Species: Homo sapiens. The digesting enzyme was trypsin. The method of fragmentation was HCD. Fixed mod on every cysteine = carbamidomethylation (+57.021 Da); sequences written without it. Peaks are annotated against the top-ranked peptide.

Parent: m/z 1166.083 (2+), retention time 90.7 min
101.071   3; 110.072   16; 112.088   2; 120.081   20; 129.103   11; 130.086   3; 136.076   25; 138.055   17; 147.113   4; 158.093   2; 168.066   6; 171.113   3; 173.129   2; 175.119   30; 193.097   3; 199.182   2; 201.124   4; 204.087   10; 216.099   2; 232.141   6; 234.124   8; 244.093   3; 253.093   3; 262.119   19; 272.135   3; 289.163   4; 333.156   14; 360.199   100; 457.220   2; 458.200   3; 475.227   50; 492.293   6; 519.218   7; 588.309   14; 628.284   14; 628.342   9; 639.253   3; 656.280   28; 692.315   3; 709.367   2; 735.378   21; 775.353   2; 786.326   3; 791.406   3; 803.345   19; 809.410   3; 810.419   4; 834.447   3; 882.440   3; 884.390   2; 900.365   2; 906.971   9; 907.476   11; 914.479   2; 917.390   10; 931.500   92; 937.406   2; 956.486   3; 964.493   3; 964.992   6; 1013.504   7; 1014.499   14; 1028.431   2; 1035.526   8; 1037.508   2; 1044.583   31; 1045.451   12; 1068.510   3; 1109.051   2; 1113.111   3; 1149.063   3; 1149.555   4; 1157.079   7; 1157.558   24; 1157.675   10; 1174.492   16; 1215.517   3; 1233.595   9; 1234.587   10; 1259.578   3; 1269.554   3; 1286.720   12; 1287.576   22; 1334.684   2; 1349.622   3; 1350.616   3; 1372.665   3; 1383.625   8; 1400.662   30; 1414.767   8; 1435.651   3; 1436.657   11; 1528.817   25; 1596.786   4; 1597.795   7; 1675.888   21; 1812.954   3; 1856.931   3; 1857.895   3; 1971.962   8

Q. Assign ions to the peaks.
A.
mz,ion
175.119,y1 +R
289.163,y2 +N
360.199,y3 +A
475.227,y4 +N[Deamidated]
588.309,y5 +L
735.378,y6 +F
834.447,y7 +V
931.500,y8 +P
1044.583,y9 +L
1157.675,y10 +I
1286.720,y11 +E
1414.767,y12 +Q
1528.817,y13 +N
1675.888,y14 +F
1812.954,y15 +H
906.971,y15^2+
964.493,y16^2+ +D
1035.526,y18^2+ +AA
1109.051,y19^2+ +F
262.119,b2 +NF
333.156,b3 +A
519.218,b5 +AD
656.280,b6 +H
803.345,b7 +F
917.390,b8 +N
1045.451,b9 +Q
1174.492,b10 +E
1287.576,b11 +I
1400.662,b12 +L
1596.786,b14 +PV
1856.931,b16 +FL
1971.962,b17 +N[Deamidated]
158.093,y1-17
272.135,y2-17
458.200,y4-17
914.479,y8-17
639.253,b6-17
786.326,b7-17
900.365,b8-17
1028.431,b9-17
1269.554,b11-18
1383.625,b12-17
692.315,b12-17^2+
234.124,a2
628.284,a6
775.353,a7
1259.578,a11
1372.665,a12
1157.079,parent-18^2+
1157.558,parent-17^2+
253.093,internal-DH
101.071,immonium Q
110.072,immonium H
112.088,immonium R-17
120.081,immonium F
907.476,y15^2+ 13C
964.992,y16^2+ 13C
1597.795,b14 13C

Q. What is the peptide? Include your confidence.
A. NFAADHFNQEILPVFLN[Deamidated]ANR
Confidence: 99%

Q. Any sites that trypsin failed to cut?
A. Missed sites: 0.

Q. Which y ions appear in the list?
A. y1, y2, y3, y4, y5, y6, y7, y8, y9, y10, y11, y12, y13, y14, y15, y16, y18 and y19.

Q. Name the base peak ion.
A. The identity of the m/z 360.199 peak is y3: the last 3 residues (ANR), charge 1+.